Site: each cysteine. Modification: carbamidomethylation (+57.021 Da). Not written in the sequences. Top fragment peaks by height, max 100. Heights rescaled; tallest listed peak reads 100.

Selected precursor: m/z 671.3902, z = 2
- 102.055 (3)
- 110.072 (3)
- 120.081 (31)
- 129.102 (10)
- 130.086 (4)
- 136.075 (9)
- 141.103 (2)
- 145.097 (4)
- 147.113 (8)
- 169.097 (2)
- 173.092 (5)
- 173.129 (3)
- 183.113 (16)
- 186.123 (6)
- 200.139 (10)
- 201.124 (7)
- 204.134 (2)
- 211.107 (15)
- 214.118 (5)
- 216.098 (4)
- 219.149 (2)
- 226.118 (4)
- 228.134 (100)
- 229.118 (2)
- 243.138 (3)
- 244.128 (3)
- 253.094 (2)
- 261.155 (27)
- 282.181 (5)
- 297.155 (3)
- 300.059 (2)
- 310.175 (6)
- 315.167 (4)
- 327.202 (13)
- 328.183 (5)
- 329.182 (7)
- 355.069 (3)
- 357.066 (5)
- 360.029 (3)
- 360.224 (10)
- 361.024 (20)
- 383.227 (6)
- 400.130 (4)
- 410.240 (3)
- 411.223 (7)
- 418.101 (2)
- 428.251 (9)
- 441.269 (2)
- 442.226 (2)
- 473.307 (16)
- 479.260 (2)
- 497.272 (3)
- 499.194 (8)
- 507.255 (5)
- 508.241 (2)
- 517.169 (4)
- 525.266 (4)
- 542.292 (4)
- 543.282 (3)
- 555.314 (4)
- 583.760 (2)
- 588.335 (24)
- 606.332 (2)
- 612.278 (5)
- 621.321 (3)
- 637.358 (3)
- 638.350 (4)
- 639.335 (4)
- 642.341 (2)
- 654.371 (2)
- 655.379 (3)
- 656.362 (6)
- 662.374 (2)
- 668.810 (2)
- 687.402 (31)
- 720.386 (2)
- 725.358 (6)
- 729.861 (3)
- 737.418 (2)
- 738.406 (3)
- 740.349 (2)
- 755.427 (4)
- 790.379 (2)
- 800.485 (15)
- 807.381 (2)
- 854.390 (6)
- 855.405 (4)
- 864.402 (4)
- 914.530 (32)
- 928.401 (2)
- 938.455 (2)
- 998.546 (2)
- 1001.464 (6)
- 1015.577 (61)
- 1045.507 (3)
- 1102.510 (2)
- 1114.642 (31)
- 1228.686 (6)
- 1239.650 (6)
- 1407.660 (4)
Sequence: LNVTNLVDLVNK
Estimated confidence: 0.99
Mods: none | Molecular formula: C59H104N16O19 | Theoretical neutral mass: 1340.7664 Da | Error: -0.4 ppm | Cleavages seen: 11 of 11 | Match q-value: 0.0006
Interpreted peaks:
129.102 → y1-H2O
130.086 → y1-NH3
147.113 → y1
173.129 → int VT-CO
183.113 → int VT-H2O
186.123 → int NV-CO
200.139 → a2
201.124 → int VT
211.107 → b2-NH3
214.118 → int NV
216.098 → int TN
228.134 → b2
229.118 → int DL
244.128 → y2-NH3
261.155 → y2
297.155 → int NVT-H2O
310.175 → b3-NH3
315.167 → int NVT
327.202 → b3
328.183 → int LVD
329.182 → int TNL
360.224 → y3
410.240 → b4-H2O
411.223 → b4-NH3
428.251 → b4
441.269 → int LVDL
442.226 → int NLVD
473.307 → y4
525.266 → b5-NH3
542.292 → b5
588.335 → y5
606.332 → y11-NH3++
638.350 → b6-NH3
655.379 → b6
687.402 → y6
737.418 → b7-NH3
800.485 → y7
914.530 → y8
998.546 → y9-NH3
1015.577 → y9
1114.642 → y10
1228.686 → y11

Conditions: Organism(s): Flavobacterium johnsoniae. Sample conditions: strain: CJ1827 (streptomycin-resistant derivative of ATCC 17061); material: cell lysate; medium: Casitone Yeast Extract (CYE); extract: anti-GFP co-immunoprecipitation after DSSO cross-linking. Proteins were proteolysed with trypsin. These spectra were measured on Q Exactive Plus. These are deconvoluted peaks, so an ion of higher charge, the precursor included, can appear at its 1+ m/z.